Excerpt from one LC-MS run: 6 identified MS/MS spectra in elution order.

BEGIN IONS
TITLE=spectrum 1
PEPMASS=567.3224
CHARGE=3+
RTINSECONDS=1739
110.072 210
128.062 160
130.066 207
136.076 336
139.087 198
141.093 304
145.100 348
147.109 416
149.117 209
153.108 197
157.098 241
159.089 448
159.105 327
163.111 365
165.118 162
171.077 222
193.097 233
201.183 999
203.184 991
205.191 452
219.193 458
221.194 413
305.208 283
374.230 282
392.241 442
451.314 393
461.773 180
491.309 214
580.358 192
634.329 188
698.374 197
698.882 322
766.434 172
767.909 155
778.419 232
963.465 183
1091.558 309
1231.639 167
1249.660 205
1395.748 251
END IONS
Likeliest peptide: [iTRAQ8plex]-SVTADRWEK[iTRAQ8plex]
Confidence: very strong
Fragment ions: imm W at 159.09 | b_1 at 392.24 | y_1 at 451.31 | whole tag at 305.21 | b_5 at 778.42 | b_2 at 491.31 | y_2 at 580.36 | y_4 2+ at 461.77 | y_3 at 766.43 | b_8-H2O at 1231.64

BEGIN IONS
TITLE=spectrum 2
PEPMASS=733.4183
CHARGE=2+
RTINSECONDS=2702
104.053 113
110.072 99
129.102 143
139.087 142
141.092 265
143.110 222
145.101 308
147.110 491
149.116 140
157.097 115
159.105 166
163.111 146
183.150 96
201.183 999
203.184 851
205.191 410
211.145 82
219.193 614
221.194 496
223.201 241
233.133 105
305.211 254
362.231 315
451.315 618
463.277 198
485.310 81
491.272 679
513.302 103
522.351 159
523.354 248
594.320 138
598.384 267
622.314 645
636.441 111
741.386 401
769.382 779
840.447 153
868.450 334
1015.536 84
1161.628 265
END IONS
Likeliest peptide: [iTRAQ8plex]-GEMFVFK[iTRAQ8plex]
Confidence: very strong
Fragment ions: b_4 at 769.38 | b_2 at 491.27 | b_3 at 622.31 | y_1 at 451.32 | a_4 at 741.39 | b_5 at 868.45 | b_1 at 362.23 | y_2 at 598.38 | whole tag at 305.21 | a_2 at 463.28 | a_3 at 594.32 | imm M at 104.05

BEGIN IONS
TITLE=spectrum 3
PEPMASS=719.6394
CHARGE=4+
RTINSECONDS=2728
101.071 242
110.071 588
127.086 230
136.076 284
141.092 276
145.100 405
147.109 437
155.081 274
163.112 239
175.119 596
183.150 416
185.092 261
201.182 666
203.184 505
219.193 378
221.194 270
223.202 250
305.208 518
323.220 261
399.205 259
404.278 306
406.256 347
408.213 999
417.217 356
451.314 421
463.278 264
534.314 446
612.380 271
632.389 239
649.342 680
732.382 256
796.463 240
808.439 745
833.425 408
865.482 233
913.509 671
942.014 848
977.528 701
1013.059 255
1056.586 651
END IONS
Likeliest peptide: [iTRAQ8plex]-TGADTTAAGPLFQQRPYPSPGAVLR
Confidence: very strong
Fragment ions: y_17 2+ at 942.01 | y_14 2+ at 808.44 | y_18 2+ at 977.53 | b_4 at 649.34 | y_16 2+ at 913.51 | y_10 at 1056.59 | y_1 at 175.12 | b_3 at 534.31 | b_6-H2O at 833.43 | b_1 at 406.26 | imm Y at 136.08 | internal-GP at 155.08 | y_6 at 612.38 | b_2 at 463.28 | internal-PS at 185.09 | b_5-H2O at 732.38 | y_19 2+ at 1013.06 | imm Q at 101.07 | y_8 at 796.46 | internal-GP-CO at 127.09

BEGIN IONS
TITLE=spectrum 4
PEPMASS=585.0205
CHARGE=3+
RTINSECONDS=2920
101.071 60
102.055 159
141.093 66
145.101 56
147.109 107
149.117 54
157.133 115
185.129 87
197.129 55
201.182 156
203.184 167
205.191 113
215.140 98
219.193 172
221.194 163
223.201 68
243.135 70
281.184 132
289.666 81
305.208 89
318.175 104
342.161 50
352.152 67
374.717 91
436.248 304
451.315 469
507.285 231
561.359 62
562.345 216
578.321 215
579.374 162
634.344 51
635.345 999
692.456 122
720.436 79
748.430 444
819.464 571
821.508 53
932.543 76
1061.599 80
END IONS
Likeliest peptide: [iTRAQ8plex]-MAAGIALELQK[iTRAQ8plex]
Confidence: very strong
Fragment ions: b_4 at 635.35 | b_6 at 819.46 | y_1 at 451.32 | b_5 at 748.43 | b_1 at 436.25 | b_2 at 507.29 | y_2-NH3 at 562.35 | b_3 at 578.32 | y_2 at 579.37 | imm E at 102.06 | y_3 at 692.46 | b_8 at 1061.60 | a_5 at 720.44 | b_7 at 932.54 | y_2-H2O at 561.36 | imm Q at 101.07 | y_4 at 821.51

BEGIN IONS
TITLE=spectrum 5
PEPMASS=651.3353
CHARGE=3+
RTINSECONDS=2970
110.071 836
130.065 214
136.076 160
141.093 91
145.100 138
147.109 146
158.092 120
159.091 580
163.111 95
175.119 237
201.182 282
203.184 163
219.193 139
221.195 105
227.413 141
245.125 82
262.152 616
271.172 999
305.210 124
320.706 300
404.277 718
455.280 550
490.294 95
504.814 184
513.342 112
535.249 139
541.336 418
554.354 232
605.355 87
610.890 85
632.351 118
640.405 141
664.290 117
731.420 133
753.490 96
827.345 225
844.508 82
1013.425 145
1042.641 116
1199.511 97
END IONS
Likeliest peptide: [iTRAQ8plex]-VHVLWWYESADSR
Confidence: very strong
Fragment ions: b_2 2+ at 271.17 | imm H at 110.07 | b_1 at 404.28 | y_2 at 262.15 | imm W at 159.09 | b_2 at 541.34 | b_3 2+ at 320.71 | y_1 at 175.12 | y_7 at 827.35 | imm Y at 136.08 | y_8 at 1013.43 | b_3 at 640.41 | y_5 at 535.25 | whole tag at 305.21 | y_1-NH3 at 158.09 | y_6 at 664.29 | a_2 at 513.34 | y_9 at 1199.51 | b_4 at 753.49 | y_2-NH3 at 245.13

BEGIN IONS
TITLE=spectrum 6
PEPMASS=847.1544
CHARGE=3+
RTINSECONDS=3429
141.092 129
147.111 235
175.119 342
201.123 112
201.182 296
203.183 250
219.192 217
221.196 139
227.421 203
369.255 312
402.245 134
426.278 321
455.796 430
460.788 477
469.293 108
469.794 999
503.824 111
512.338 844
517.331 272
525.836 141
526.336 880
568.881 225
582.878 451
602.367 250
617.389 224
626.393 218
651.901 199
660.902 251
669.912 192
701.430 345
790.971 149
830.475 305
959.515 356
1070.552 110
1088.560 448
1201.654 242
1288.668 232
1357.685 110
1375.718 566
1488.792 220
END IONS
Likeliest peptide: [iTRAQ8plex]-K[iTRAQ8plex]NSLISSLEEEVSILNR
Confidence: very strong
Fragment ions: b_3 2+ at 469.79 | b_4 2+ at 526.34 | y_12 at 1375.72 | b_3-H2O 2+ at 460.79 | b_5 2+ at 582.88 | y_9 at 1088.56 | y_8 at 959.52 | y_6 at 701.43 | y_1 at 175.12 | b_2 2+ at 426.28 | b_1 2+ at 369.26 | y_7 at 830.48 | b_4-H2O 2+ at 517.33 | b_7-H2O 2+ at 660.90 | y_5 at 602.37 | y_10 at 1201.65 | y_11 at 1288.67 | b_6-H2O 2+ at 617.39 | y_13 at 1488.79 | b_6 2+ at 626.39 | b_7 2+ at 669.91 | b_9 2+ at 790.97 | y_3 at 402.25 | internal-SL at 201.12 | y_12-H2O at 1357.69 | y_9-H2O at 1070.55

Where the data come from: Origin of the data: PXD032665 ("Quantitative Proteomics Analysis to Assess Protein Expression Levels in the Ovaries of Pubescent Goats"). The analysed material came from Capra hircus. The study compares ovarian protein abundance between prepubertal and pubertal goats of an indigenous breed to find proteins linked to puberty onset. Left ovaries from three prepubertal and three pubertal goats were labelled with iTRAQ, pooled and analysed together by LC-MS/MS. The sample: strain: Anhui white goat; material: ovary; itraq mix: prepubertal and pubertal ovaries. enzyme=trypsin. Data acquired on Q Exactive HF.